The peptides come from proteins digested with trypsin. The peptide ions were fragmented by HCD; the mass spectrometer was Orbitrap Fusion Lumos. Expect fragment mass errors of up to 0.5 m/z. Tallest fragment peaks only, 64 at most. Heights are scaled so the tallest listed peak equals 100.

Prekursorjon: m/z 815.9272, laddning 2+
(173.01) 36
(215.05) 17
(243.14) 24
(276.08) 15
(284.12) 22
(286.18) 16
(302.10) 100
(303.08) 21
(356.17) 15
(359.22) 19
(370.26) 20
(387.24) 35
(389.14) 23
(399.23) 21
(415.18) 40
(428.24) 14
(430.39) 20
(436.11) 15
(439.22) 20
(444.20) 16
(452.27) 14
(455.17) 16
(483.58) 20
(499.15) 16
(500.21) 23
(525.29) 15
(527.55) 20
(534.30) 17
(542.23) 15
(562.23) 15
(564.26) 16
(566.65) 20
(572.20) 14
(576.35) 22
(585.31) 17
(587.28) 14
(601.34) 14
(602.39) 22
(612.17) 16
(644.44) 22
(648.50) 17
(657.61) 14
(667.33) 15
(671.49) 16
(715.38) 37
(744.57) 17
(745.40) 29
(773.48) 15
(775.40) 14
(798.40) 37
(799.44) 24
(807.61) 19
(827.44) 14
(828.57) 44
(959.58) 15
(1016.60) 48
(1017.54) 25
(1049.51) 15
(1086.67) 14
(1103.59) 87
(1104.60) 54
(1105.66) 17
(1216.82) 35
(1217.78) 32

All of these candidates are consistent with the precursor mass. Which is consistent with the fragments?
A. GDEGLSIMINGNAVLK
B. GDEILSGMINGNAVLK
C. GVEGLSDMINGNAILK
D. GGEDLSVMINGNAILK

B
b and y ions matched in the spectrum: 9 for A, 12 for B, 4 for C and 3 for D.

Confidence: near certain
Interpreted peaks: 173.01 [b2], 243.14 [y2-NH3], 284.12 [b3-H2O], 302.10 [b3], 359.22 [y3], 387.24 [a4], 415.18 [b4], 430.39 [y4], 500.21 [a5], 587.28 [a6], 601.34 [y6], 715.38 [y7], 775.40 [a8], 828.57 [y8], 959.58 [y9], 1016.60 [y10], 1017.54 [y10 M+1], 1103.59 [y11], 1104.60 [y11 M+1], 1216.82 [y12], 1217.78 [y12 M+1]